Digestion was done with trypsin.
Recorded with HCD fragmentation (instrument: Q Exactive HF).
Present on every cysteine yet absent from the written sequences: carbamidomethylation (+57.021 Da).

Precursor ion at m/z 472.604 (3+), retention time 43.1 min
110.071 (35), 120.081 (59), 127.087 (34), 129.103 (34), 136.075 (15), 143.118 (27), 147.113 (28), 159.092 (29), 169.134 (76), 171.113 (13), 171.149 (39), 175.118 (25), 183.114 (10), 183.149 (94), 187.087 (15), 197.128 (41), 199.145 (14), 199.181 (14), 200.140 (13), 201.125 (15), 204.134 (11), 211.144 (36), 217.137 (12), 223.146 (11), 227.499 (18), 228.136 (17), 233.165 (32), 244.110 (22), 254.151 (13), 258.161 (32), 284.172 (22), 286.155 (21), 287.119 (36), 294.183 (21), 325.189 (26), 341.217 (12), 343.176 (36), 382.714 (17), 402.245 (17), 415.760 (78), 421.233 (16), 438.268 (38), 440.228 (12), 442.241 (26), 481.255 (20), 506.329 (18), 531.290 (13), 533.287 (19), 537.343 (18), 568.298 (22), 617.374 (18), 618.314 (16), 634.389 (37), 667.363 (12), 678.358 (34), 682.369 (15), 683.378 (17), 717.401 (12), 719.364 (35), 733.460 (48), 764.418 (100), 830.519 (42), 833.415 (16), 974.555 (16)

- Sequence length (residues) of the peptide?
  Number of residues: 12.

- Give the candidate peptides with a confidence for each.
  1. VWGVPIPVFHHK (prob. 99%)

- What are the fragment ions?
  764.418 [y6], 120.081 [immonium F], 343.176 [b3], 110.071 [immonium H], 129.103 [y1-18], 258.161 [a2], 159.092 [immonium W], 147.113 [y1], 442.241 [b4], 568.298 [y4], 284.172 [y2], 286.155 [b2], 481.255 [internal PVFH], 382.714 [y6^2], 421.233 [y3], 618.314 [internal PVFHH], 974.555 [y8], 254.151 [internal GVP], 667.363 [y5], 440.228 [internal WGVP]

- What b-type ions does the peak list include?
  b2, b3 and b4.

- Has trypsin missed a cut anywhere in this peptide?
  It has none.